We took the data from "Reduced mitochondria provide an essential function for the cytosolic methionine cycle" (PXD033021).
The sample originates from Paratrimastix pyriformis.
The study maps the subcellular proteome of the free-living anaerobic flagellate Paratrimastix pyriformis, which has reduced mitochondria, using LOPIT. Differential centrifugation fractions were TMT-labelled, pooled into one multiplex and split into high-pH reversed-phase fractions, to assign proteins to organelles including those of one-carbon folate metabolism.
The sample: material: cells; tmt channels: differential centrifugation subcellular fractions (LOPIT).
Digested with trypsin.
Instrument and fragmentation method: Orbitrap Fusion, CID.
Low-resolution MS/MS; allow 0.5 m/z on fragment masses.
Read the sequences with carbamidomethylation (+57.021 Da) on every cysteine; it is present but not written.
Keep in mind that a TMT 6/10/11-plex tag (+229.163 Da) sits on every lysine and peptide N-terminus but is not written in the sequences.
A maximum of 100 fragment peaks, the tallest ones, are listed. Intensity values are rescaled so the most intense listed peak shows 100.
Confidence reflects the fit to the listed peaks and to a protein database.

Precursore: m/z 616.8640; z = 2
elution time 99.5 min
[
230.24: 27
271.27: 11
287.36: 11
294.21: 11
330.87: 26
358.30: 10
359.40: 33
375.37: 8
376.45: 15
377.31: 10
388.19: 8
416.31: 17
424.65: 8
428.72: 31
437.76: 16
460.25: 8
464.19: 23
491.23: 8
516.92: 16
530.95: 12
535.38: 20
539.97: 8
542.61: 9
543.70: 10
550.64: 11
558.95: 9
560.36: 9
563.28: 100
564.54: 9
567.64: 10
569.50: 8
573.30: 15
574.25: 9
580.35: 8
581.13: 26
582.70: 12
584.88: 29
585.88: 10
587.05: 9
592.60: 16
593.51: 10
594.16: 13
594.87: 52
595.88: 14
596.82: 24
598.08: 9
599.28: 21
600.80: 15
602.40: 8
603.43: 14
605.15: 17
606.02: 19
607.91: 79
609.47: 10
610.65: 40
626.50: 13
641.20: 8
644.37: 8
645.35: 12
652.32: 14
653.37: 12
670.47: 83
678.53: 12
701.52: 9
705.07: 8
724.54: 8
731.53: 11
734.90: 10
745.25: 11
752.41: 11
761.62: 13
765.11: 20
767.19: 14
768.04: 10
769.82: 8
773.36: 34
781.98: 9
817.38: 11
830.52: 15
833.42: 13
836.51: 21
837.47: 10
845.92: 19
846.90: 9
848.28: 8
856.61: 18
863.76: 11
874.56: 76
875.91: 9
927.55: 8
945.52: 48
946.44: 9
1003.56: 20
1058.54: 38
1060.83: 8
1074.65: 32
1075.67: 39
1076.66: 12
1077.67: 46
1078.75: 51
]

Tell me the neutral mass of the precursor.
1231.713 Da, from (m/z − 1.00728) × 2.

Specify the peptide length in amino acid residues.
9 amino acid residues.

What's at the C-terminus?
Arginine, symbol R.

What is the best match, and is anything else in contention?
EGFPITAIR (0.99)

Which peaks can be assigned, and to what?
460.25 is y4+; 573.30 is y5+; 287.36 is y5++; 670.47 is y6+; 817.38 is y7+; 874.56 is y8+; 416.31 is b2+; 563.28 is b3+; 773.36 is b5+; 945.52 is b7+; 1058.54 is b8+; 927.55 is b7-H2O+; 388.19 is a2+; 535.38 is a3+; 359.40 is y3+ or b1+; 856.61 is b6-H2O+ or y8-H2O+; 607.91 is p-H2O++; 946.44 is b7+ isotope

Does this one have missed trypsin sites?
None were missed.

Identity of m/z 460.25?
Identity of m/z 460.25: y4+ - the last 4 residues (TAIR), charge 1+.